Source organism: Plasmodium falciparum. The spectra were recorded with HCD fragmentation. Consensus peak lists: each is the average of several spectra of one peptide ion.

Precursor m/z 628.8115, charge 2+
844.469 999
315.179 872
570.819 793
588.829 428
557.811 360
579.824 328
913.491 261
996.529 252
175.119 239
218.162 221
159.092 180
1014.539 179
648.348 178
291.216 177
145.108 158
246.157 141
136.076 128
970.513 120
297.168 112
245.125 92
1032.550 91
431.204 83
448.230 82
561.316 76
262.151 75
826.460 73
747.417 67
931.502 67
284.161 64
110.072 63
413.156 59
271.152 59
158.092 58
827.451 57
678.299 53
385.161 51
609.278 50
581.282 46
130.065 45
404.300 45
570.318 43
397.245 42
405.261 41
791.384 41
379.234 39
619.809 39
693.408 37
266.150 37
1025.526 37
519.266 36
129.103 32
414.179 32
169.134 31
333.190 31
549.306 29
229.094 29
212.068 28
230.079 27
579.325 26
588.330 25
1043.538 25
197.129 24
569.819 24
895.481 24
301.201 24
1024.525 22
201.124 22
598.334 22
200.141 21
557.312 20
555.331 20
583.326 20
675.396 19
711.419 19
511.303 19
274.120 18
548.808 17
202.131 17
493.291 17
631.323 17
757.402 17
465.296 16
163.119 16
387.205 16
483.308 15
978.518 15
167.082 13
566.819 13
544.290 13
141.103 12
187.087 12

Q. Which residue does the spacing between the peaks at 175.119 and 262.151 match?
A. The step is 87.032; serine (S) has residue mass 87.032 and matches it.

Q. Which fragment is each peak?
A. 175.119 (y1 +R); 262.151 (y2 +S); 448.230 (y3 +W); 561.316 (y4 +L); 648.348 (y5 +S); 747.417 (y6 +V); 844.469 (y7 +P); 246.157 (b1 +[iTRAQ4plex]-T); 413.156 (b2 +S[Phospho]); 609.278 (b4 +PV); 158.092 (y1-NH3); 245.125 (y2-NH3); 431.204 (y3-NH3); 544.290 (y4-NH3); 631.323 (y5-NH3); 826.460 (y7-H2O); 913.491 (y8-H3PO4); 315.179 (b2-H3PO4); 511.303 (b4-H3PO4); 598.334 (b5-H3PO4); 678.299 (b5-H2O); 711.419 (b6-H3PO4); 791.384 (b6-H2O); 218.162 (a1); 385.161 (a2); 581.282 (a4); 579.824 (parent-H3PO4(2+)); 619.809 (parent-H2O(2+)); 169.134 (internal PV-CO); 197.129 (internal PV); 201.124 (internal SL); 266.150 (internal PVS-H2O); 274.120 (internal WS); 284.161 (internal PVS); 387.205 (internal SLW); 397.245 (internal PVSL); 583.326 (internal PVSLW); 159.092 (imm. W); 145.108 (intact tag); 827.451 (y7-H2O 13C)

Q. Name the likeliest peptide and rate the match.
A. [iTRAQ4plex]-TS[Phospho]PVSLWSR
ID confidence: high, 99%
Also possible: none